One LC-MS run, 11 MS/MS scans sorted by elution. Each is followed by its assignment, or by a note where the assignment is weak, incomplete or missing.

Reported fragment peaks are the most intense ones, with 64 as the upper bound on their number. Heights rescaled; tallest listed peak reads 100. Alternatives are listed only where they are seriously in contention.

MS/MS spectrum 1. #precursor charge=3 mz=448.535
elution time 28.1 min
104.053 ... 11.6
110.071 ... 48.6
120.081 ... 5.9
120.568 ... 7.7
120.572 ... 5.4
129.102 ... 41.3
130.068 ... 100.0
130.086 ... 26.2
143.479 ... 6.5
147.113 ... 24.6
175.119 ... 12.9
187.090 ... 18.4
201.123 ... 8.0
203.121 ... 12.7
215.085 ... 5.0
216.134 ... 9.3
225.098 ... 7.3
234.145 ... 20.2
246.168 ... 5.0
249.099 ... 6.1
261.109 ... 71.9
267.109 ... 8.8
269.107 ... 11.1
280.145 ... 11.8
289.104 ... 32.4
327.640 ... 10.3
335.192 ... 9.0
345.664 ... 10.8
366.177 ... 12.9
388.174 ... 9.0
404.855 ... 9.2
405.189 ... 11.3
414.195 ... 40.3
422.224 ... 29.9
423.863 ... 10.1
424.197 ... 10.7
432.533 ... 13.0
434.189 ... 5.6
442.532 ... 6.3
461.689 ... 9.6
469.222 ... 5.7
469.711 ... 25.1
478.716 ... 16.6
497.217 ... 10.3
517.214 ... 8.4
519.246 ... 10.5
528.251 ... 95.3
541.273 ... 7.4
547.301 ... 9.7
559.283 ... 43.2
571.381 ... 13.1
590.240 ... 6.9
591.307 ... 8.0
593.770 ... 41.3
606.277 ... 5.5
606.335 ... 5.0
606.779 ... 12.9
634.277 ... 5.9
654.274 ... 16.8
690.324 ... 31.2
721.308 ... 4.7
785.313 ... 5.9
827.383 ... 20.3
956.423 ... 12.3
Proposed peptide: [Delta:H(2)C(2)]-MMVEHMHSTSK
How sure: 0.85
Marked peaks: 147.113 = y1, 234.145 = y2, 335.192 = y3, 422.224 = y4, 559.283 = y5, 280.145 = y5++, 690.324 = y6, 345.664 = y6++, 827.383 = y7, 414.195 = y7++, 956.423 = y8, 478.716 = y8++, 528.251 = y9++, 593.770 = y10++, 289.104 = b2, 388.174 = b3, 517.214 = b4, 654.274 = b5, 327.640 = b5++, 785.313 = b6, 461.689 = b7++, 129.102 = y1-H2O, 130.086 = y1-NH3, 216.134 = y2-H2O, 541.273 = y5-H2O, 405.189 = y7-H2O++, 469.711 = y8-H2O++, 519.246 = y9-H2O++, 590.240 = b10-H2O++, 130.068 = a1, 261.109 = a2, 442.532 = precursor-H2O+++, 225.098 = int(HS), 249.099 = int(EH-H2O), 267.109 = int(EH), 269.107 = int(HM), 366.177 = int(VEH), 497.217 = int(MVEH), 104.053 = immonium M, 110.071 = immonium H

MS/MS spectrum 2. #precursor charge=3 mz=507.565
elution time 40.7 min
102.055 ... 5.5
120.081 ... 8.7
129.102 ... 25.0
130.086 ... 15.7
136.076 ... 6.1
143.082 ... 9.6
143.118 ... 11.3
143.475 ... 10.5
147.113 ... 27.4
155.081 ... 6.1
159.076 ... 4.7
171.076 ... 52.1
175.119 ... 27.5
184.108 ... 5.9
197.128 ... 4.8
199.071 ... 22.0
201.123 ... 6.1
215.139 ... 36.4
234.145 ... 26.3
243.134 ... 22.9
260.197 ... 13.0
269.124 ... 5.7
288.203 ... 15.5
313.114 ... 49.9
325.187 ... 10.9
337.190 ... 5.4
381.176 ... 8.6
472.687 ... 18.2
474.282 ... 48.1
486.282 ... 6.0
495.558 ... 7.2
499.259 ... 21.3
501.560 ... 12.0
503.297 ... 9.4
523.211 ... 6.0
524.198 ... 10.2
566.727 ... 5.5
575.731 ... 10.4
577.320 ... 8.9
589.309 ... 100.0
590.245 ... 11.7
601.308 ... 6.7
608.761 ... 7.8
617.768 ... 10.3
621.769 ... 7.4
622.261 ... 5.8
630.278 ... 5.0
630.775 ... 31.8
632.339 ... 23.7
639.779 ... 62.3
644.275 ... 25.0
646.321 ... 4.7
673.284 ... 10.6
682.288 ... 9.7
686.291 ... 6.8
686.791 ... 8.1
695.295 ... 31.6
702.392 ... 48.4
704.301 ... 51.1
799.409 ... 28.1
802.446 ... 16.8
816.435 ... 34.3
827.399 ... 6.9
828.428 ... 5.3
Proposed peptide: LEVFNTSDTLESK plus a calcium ion in place of two protons (+37.947 Da), site not determined
How sure: 0.90
Marked peaks: 147.113 = y1, 234.145 = y2, 577.320 = y5, 590.245 = y10++, 639.779 = y11++, 704.301 = y12++, 243.134 = b2, 129.102 = y1-H2O, 130.086 = y1-NH3, 630.775 = y11-H2O++, 695.295 = y12-H2O++, 215.139 = a2, 501.560 = precursor-H2O+++, 102.055 = immonium E, 120.081 = immonium F

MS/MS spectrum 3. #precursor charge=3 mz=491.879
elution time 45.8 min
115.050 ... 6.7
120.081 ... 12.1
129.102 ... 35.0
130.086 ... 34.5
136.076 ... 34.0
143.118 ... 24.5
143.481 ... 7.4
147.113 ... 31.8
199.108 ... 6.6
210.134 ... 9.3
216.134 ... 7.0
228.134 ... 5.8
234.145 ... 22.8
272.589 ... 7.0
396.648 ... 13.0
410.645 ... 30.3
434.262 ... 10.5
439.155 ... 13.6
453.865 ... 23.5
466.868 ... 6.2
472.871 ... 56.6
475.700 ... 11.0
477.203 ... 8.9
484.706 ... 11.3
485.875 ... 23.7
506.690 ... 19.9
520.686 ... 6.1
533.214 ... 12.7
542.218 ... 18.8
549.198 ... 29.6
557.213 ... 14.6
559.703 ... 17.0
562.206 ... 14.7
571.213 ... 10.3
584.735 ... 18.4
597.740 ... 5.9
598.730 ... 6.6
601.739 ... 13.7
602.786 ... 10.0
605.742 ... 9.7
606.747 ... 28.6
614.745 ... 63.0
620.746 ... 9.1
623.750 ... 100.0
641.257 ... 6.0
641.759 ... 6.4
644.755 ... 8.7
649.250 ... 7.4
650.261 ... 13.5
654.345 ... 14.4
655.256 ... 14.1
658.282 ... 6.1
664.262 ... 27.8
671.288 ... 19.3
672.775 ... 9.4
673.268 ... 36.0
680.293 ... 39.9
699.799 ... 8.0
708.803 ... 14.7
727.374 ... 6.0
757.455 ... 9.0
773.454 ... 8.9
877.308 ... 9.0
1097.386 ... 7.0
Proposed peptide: GGLYDFEGYTVSK, carrying a calcium ion in place of two protons (+37.947 Da) at an undetermined site
How sure: 0.90
Marked peaks: 147.113 = y1, 234.145 = y2, 434.262 = y4, 654.345 = y6, 542.218 = y9++, 623.750 = y10++, 680.293 = y11++, 453.865 = y11+++, 708.803 = y12++, 472.871 = y12+++, 115.050 = b2, 228.134 = b3, 877.308 = b8, 129.102 = y1-H2O, 130.086 = y1-NH3, 216.134 = y2-H2O, 533.214 = y9-H2O++, 614.745 = y10-H2O++, 671.288 = y11-H2O++, 699.799 = y12-H2O++, 485.875 = precursor-H2O+++, 120.081 = immonium F, 136.076 = immonium Y

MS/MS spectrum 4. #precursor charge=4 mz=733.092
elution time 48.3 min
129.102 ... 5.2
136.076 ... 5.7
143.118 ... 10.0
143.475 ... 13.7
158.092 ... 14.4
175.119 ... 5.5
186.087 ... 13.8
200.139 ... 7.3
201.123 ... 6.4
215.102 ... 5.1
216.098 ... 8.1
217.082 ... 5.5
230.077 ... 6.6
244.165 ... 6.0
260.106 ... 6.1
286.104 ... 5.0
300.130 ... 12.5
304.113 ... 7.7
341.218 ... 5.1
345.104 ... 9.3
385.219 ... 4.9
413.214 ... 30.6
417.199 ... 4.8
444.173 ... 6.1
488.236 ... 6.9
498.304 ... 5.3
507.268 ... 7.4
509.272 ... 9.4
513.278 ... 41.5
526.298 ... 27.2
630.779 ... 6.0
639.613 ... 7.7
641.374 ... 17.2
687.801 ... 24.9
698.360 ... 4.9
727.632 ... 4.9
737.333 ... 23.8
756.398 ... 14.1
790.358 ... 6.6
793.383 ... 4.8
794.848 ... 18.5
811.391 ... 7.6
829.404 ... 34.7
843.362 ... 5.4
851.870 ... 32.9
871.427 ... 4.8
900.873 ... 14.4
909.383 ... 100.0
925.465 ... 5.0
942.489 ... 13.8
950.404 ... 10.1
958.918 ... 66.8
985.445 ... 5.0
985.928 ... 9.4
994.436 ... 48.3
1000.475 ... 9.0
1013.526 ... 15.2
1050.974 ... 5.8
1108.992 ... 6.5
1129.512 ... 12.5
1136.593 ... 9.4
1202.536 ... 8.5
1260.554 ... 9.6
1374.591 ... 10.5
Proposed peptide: NANLISTDIAVDNDVNMEEDDKPGPSR
How sure: 0.99
Marked peaks: 175.119 = y1, 513.278 = y5, 641.374 = y6, 756.398 = y7, 871.427 = y8, 1000.475 = y9, 1129.512 = y10, 1260.554 = y11, 630.779 = y11++, 1374.591 = y12, 687.801 = y12++, 737.333 = y13++, 794.848 = y14++, 851.870 = y15++, 909.383 = y16++, 958.918 = y17++, 639.613 = y17+++, 994.436 = y18++, 1050.974 = y19++, 1202.536 = y22++, 186.087 = b2, 300.130 = b3, 413.214 = b4, 526.298 = b5, 829.404 = b8, 942.489 = b9, 1013.526 = b10, 843.362 = y15-NH3++, 900.873 = y16-NH3++, 950.404 = y17-NH3++, 985.928 = y18-NH3++, 509.272 = b5-NH3, 811.391 = b8-H2O, 925.465 = b9-NH3, 158.092 = a2, 385.219 = a4, 498.304 = a5, 201.123 = int(IS), 215.102 = int(VD), 217.082 = int(TD), 230.077 = int(DN), 286.104 = int(STD-H2O), 304.113 = int(STD), 341.218 = int(NLI), 345.104 = int(DND), 417.199 = int(ISTD), 444.173 = int(VDND)

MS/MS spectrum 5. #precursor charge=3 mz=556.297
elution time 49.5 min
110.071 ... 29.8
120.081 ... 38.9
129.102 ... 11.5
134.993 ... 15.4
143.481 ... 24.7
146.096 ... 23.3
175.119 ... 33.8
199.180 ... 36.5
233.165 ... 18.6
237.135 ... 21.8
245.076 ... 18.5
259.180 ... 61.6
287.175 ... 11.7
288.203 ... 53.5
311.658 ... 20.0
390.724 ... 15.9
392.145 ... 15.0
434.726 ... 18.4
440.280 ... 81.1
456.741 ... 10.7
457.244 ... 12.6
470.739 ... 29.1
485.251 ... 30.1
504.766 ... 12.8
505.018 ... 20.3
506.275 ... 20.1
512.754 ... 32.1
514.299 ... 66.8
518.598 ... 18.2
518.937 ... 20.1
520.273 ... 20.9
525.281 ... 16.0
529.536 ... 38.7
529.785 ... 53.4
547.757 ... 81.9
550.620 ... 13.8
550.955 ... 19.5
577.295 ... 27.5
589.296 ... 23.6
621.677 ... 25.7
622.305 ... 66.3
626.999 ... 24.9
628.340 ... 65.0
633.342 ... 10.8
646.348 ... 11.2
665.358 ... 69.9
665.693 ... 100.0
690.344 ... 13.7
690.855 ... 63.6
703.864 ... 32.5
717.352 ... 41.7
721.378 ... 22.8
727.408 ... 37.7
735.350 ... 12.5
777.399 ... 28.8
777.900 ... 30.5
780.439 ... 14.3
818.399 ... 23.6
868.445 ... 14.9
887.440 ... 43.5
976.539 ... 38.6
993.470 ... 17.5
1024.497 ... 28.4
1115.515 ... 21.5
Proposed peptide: [Delta:H(2)C(2)]-LFDKIHC[Carbamidomethyl]VNPEIR
How sure: 0.45
Marked peaks: 175.119 = y1, 288.203 = y2, 514.299 = y4, 628.340 = y5, 727.408 = y6, 887.440 = y7, 1024.497 = y8, 512.754 = y8++, 633.342 = y10++, 690.855 = y11++, 287.175 = b2, 780.439 = b6, 390.724 = b6++, 470.739 = b7++, 520.273 = b8++, 577.295 = b9++, 690.344 = b11++, 259.180 = a2, 550.620 = precursor-NH3+++, 110.071 = immonium H, 120.081 = immonium F, 550.955 = precursor-NH3+++ isotope

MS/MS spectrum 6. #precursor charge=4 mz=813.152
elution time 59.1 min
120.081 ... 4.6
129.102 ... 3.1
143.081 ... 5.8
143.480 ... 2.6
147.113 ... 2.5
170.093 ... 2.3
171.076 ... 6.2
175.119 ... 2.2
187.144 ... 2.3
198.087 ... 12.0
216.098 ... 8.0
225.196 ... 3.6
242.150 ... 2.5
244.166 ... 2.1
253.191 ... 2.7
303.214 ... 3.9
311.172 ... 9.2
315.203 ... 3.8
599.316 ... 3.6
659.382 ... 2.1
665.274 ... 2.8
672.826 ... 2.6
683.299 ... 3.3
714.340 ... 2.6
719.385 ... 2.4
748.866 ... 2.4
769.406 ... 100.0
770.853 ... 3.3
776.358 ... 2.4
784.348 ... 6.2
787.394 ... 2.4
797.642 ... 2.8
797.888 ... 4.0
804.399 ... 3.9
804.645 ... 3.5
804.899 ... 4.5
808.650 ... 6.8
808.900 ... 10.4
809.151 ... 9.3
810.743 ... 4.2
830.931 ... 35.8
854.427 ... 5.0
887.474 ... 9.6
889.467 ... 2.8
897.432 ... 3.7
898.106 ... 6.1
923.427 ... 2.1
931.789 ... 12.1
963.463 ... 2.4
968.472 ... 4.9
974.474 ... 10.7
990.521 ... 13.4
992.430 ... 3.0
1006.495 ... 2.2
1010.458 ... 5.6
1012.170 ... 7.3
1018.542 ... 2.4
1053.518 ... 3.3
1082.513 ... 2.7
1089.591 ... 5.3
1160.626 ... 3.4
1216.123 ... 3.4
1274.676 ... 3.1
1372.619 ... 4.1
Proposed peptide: [Carbamidomethyl]-GTLQTMMAENIRDNTELNAVTTELQDRK
How sure: 0.65
Marked peaks: 147.113 = y1, 303.214 = y2, 659.382 = y5, 889.467 = y7, 990.521 = y8, 1089.591 = y9, 1160.626 = y10, 1274.676 = y11, 810.743 = y21+++, 854.427 = y22+++, 898.106 = y23+++, 931.789 = y24+++, 974.474 = y25+++, 1012.170 = y26+++, 216.098 = b2, 129.102 = y1-H2O, 198.087 = b2-H2O, 311.172 = b3-H2O, 808.650 = precursor-H2O++++, 808.900 = precursor-NH3++++, 809.151 = precursor-NH3++++ isotope

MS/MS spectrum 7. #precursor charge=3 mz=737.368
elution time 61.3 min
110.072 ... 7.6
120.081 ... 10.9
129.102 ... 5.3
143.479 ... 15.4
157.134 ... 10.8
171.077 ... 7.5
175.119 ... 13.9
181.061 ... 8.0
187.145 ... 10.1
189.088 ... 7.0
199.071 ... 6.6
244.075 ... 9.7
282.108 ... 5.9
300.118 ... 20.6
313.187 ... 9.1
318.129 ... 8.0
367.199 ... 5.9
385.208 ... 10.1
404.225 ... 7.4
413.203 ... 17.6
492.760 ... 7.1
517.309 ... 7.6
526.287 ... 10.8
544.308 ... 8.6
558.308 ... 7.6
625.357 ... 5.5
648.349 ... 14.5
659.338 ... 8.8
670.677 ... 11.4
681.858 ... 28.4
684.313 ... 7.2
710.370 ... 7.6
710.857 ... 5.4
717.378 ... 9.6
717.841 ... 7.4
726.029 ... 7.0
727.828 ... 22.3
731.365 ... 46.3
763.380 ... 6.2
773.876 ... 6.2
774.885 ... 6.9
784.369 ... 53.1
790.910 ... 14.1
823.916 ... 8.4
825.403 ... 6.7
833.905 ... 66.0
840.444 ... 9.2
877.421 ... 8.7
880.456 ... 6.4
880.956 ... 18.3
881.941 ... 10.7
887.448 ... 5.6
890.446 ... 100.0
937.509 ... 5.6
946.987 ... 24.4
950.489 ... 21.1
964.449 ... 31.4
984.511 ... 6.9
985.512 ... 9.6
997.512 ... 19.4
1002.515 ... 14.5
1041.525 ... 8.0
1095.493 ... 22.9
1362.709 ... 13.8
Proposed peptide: not identified

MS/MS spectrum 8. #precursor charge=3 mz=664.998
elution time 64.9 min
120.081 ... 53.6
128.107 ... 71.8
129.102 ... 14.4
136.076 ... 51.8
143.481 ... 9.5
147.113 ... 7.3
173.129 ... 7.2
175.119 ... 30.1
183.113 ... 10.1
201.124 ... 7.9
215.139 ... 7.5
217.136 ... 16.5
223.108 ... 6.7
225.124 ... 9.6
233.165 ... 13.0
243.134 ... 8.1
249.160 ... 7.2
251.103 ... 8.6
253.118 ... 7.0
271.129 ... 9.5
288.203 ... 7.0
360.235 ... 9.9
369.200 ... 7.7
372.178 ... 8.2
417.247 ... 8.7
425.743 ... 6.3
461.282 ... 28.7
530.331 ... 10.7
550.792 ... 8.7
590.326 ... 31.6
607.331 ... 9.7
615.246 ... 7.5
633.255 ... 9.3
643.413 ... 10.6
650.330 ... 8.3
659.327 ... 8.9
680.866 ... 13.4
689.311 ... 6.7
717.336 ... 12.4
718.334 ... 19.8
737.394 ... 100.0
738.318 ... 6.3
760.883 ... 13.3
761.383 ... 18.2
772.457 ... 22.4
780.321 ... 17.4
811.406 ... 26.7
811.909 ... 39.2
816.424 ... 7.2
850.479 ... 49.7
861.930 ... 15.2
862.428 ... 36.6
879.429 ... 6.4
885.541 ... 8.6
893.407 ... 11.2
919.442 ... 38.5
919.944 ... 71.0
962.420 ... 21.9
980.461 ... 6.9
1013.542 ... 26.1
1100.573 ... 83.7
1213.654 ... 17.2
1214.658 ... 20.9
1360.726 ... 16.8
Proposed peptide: [Carbamyl]-INTTC[Carbamidomethyl]FISYIFETGKR
How sure: 0.85
Marked peaks: 175.119 = y1, 360.235 = y3, 461.282 = y4, 590.326 = y5, 737.394 = y6, 369.200 = y6++, 850.479 = y7, 425.743 = y7++, 1013.542 = y8, 1100.573 = y9, 550.792 = y9++, 1213.654 = y10, 607.331 = y10++, 1360.726 = y11, 680.866 = y11++, 760.883 = y12++, 811.406 = y13++, 861.930 = y14++, 129.102 = a1, 659.327 = precursor-NH3+++, 173.129 = int(IS-CO), 183.113 = int(IS-H2O), 201.124 = int(IS), 223.108 = int(SY-CO), 251.103 = int(SY), 120.081 = immonium F, 136.076 = immonium Y, 761.383 = y12++ isotope, 811.909 = y13++ isotope, 1214.658 = y10 isotope

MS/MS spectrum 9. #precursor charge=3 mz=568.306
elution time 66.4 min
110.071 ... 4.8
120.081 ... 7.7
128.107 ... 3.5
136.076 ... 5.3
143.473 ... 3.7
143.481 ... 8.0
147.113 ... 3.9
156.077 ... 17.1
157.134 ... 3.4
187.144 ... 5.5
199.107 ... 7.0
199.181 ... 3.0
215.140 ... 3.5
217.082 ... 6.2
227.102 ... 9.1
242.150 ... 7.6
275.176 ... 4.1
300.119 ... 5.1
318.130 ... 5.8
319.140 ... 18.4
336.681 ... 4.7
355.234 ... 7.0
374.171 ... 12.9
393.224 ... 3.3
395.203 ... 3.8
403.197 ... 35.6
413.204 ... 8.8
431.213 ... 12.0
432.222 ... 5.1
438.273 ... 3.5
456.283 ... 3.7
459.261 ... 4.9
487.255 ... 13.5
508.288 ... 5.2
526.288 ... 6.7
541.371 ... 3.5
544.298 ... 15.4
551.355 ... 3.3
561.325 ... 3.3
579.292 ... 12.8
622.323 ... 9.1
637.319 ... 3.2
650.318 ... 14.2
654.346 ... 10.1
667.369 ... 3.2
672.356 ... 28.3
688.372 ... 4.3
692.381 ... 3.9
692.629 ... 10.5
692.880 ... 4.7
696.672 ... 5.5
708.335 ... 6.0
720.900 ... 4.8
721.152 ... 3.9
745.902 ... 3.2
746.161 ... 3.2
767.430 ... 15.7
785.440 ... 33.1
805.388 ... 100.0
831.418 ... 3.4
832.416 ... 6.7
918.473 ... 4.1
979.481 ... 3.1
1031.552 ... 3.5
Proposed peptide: TDTIIQLLPEFLYH
How sure: 0.99
Marked peaks: 156.077 = y1, 319.140 = y2, 432.222 = y3, 579.292 = y4, 708.335 = y5, 805.388 = y6, 403.197 = y6++, 918.473 = y7, 1031.552 = y8, 217.082 = b2, 318.130 = b3, 431.213 = b4, 544.298 = b5, 672.356 = b6, 785.440 = b7, 300.119 = b3-H2O, 413.204 = b4-H2O, 526.288 = b5-H2O, 654.346 = b6-H2O, 767.430 = b7-H2O, 187.144 = int(TI-CO), 199.107 = int(PE-CO), 215.140 = int(TI), 227.102 = int(PE), 242.150 = int(IQ), 355.234 = int(IIQ), 374.171 = int(PEF), 456.283 = int(TIIQ), 487.255 = int(LPEF), 650.318 = int(PEFLY), 110.071 = immonium H, 120.081 = immonium F, 136.076 = immonium Y

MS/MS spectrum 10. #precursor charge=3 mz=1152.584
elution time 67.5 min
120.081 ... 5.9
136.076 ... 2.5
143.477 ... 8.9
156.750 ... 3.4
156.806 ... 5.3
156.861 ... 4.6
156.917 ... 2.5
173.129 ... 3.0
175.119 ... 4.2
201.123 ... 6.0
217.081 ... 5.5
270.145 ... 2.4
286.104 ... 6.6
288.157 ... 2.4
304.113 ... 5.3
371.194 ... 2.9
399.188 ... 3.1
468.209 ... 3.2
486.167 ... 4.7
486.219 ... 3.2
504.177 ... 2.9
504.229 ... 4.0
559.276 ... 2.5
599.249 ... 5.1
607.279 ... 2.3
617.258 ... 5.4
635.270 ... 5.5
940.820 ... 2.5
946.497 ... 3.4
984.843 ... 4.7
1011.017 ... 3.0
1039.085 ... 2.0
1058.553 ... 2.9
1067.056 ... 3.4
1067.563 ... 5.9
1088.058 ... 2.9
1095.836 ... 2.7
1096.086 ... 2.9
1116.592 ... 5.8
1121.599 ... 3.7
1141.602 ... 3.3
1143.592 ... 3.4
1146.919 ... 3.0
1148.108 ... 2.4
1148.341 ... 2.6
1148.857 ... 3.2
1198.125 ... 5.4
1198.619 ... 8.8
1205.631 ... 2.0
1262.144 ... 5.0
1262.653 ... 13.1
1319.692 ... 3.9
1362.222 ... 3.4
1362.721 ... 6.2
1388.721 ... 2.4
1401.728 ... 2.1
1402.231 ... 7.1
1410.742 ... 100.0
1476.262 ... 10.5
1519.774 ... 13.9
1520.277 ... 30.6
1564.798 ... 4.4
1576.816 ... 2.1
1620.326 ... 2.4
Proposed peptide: TDSLSMPSIQYVLEQLTSNQTLRMNNTTIR as its M+1 isotope
How sure: 0.90
Marked peaks: 175.119 = y1, 1067.056 = y18++, 1116.592 = y19++, 1198.125 = y20++, 1262.144 = y21++, 1362.222 = y23++, 1410.742 = y24++, 1476.262 = y25++, 1519.774 = y26++, 217.081 = b2, 304.113 = b3, 504.229 = b5, 635.270 = b6, 1058.553 = y18-NH3++, 1401.728 = y24-H2O++, 1402.231 = y24-NH3++, 286.104 = b3-H2O, 399.188 = b4-H2O, 486.219 = b5-H2O, 617.258 = b6-H2O, 607.279 = a6, 173.129 = int(SL-CO), 201.123 = int(SL), 270.145 = int(SLS-H2O), 288.157 = int(SLS), 371.194 = int(LEQ), 136.076 = immonium Y, 1067.563 = y18++ isotope, 1198.619 = y20++ isotope, 1262.653 = y21++ isotope, 1362.721 = y23++ isotope, 1520.277 = y26++ isotope

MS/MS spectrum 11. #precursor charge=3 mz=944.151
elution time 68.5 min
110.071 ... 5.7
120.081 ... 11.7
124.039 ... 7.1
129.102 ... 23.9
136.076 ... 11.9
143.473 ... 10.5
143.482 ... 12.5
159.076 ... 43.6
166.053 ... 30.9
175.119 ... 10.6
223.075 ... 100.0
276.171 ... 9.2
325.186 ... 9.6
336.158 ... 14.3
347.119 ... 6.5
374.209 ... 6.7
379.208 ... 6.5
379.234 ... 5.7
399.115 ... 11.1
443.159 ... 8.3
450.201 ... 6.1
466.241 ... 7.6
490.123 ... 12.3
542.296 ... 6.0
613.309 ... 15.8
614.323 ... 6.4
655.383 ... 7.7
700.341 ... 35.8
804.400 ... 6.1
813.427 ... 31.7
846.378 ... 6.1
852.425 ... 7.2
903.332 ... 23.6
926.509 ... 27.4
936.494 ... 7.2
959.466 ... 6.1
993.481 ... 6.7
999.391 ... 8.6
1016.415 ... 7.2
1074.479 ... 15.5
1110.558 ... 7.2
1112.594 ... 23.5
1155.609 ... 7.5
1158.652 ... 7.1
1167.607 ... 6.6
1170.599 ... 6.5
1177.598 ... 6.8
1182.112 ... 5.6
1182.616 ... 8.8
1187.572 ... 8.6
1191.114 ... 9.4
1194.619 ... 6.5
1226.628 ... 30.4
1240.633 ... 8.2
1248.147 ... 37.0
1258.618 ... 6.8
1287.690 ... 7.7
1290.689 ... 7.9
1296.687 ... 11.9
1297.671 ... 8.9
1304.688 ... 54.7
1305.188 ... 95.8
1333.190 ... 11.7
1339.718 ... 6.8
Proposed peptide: FKPAPLYILDEVDAALDLSHTANIGM[Oxidation]
How sure: 0.99
Marked peaks: 166.053 = y1, 223.075 = y2, 336.158 = y3, 450.201 = y4, 846.378 = y8, 959.466 = y9, 1074.479 = y10, 1187.572 = y11, 1258.618 = y12, 852.425 = y24+++, 276.171 = b2, 1158.652 = b10, 1287.690 = b11, 936.494 = b17++, 1155.609 = b21++, 1191.114 = b22++, 1248.147 = b23++, 1304.688 = b24++, 1333.190 = b25++, 159.076 = y2-CH4SO, 1194.619 = y12-CH4SO, 813.427 = b15-H2O++, 1182.112 = b22-H2O++, 1182.616 = b22-NH3++, 374.209 = int(PLY), 379.234 = int(PAPL), 542.296 = int(PAPLY), 655.383 = int(PAPLYI), 110.071 = immonium H, 120.081 = immonium F, 136.076 = immonium Y, 1305.188 = b24++ isotope

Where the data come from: Derived from Caenorhabditis elegans. Conditions of this sample: treatment: BS3 cross-linking; dose: 0.5 mM BS3; extract: in-gel trypsin digest of cross-linked bands. The digest was prepared with trypsin. For these measurements the instrument was Orbitrap Ascend.